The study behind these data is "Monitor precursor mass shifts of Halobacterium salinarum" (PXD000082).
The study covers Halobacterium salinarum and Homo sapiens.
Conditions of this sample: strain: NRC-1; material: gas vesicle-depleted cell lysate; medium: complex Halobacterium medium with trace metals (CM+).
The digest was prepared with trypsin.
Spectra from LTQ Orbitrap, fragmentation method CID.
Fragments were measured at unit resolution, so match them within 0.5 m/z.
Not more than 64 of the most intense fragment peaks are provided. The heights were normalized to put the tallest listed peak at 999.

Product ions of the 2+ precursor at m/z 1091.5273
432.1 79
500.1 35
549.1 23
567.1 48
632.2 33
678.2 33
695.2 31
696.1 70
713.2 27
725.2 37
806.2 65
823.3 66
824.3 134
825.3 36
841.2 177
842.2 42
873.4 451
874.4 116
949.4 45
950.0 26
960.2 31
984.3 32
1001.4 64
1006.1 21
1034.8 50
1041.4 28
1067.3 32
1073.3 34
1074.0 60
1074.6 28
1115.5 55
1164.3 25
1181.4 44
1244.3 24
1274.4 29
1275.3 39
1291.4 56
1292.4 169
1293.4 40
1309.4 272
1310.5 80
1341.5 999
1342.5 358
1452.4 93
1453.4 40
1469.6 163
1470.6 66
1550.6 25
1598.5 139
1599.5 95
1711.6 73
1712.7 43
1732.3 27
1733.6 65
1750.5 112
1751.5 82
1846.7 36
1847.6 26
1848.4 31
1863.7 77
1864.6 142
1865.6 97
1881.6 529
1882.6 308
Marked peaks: 432.1 y4+ | 632.2 y6+ | 873.4 y9+ | 1001.4 y10+ | 1115.5 y11+ | 1244.3 y12+ | 1341.5 y13+ | 1469.6 y14+ | 1598.5 y15+ | 1711.6 y16+ | 949.4 y18++ | 1006.1 y19++ | 713.2 b7+ | 841.2 b8+ | 1067.3 b10+ | 1181.4 b11+ | 1309.4 b12+ | 1550.6 b15+ | 1750.5 b17+ | 1881.6 b18+ | 984.3 y10-NH3+ | 1452.4 y14-NH3+ | 567.1 b6-NH3+ | 695.2 b7-H2O+ | 696.1 b7-NH3+ | 823.3 b8-H2O+ | 824.3 b8-NH3+ | 1164.3 b11-NH3+ | 1291.4 b12-H2O+ | 1292.4 b12-NH3+ | 1733.6 b17-NH3+ | 1863.7 b18-H2O+ | 1864.6 b18-NH3+ | 825.3 b8-NH3+ M+1 | 842.2 b8+ M+1 | 874.4 y9+ M+1 | 1293.4 b12-NH3+ M+1 | 1310.5 b12+ M+1 | 1342.5 y13+ M+1 | 1453.4 y14-NH3+ M+1 | 1470.6 y14+ M+1 | 1599.5 y15+ M+1 | 1712.7 y16+ M+1 | 1751.5 b17+ M+1 | 1865.6 b18-NH3+ M+1 | 1882.6 b18+ M+1
Call: NGLGEIEQPENQPGSSIMPGK
Confidence: almost certain
Molecular formula: C91H148N26O34S
Theoretical neutral mass: 2181.0372 Da
Precursor mass error: +1.3 ppm
Cleavages seen: 13 of 20
Species: Halobacterium salinarum
Measured neutral mass: 2181.040 Da
Residues the ladder does not order: N1-G2, G4-E5, P13-S15, S16-I17, P19-K21